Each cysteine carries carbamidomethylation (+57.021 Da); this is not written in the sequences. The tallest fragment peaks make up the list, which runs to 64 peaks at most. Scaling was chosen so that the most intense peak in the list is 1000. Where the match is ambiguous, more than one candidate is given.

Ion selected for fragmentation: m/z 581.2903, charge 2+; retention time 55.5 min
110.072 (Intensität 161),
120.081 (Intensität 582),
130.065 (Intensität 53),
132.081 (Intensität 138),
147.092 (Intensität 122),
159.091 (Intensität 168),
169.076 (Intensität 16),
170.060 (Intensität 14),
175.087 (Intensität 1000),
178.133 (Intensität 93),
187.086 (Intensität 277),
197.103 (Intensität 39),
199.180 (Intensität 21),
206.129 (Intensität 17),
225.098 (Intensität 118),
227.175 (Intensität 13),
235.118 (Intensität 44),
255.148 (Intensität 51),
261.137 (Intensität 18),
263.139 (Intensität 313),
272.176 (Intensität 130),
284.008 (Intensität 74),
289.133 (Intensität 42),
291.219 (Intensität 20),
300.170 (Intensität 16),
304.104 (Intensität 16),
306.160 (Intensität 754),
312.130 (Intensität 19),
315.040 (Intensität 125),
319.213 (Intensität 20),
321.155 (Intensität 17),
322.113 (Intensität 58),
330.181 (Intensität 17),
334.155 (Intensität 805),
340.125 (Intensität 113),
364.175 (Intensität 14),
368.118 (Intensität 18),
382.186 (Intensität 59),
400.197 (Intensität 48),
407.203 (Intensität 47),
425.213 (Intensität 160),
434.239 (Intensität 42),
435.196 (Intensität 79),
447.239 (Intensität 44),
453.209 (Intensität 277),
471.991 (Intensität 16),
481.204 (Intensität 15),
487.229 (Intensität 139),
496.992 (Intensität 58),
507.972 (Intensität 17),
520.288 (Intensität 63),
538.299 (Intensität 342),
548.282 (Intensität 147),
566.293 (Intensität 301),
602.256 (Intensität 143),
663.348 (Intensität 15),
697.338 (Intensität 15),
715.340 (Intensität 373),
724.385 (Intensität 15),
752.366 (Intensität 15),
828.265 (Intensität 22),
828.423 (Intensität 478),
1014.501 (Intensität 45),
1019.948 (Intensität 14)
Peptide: FWILDSHPF, probability 99%
PTMs: none | Molecular formula: C59H76N12O13 | Backbone bonds with an ion: 7 of 8 | From protein: Ubiquitin-conjugating enzyme E2 variant 3 (UEVLD, Q8IX04) | Residues: 74-82 | Taxon: Homo sapiens | Observed mass: 1160.566 Da | Order not fixed by the main ion series: P8-F9
Peak identities: {"imm. H": 110.072, "imm. F": 120.081, "imm. W": 159.091, "int. SH-CO": 197.103, "int. IL-CO": 199.180, "int. SH": 225.098, "int. IL": 227.175, "int. HP": 235.118, "y(2)": 263.139, "int. WI-CO": 272.176, "int. WI": 300.170, "a(2)": 306.160, "int. DSH-H2O": 322.113, "b(2)": 334.155, "int. DSH": 340.125, "y(3)-H2O": 382.186, "y(3)": 400.197, "b(3)": 447.239, "int. LDSH": 453.209, "y(4)": 487.229, "y(5)": 602.256, "y(6)": 715.340, "y(7)": 828.423, "y(8)": 1014.501}

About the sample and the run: Sample organism: Homo sapiens. Dissociation method: HCD.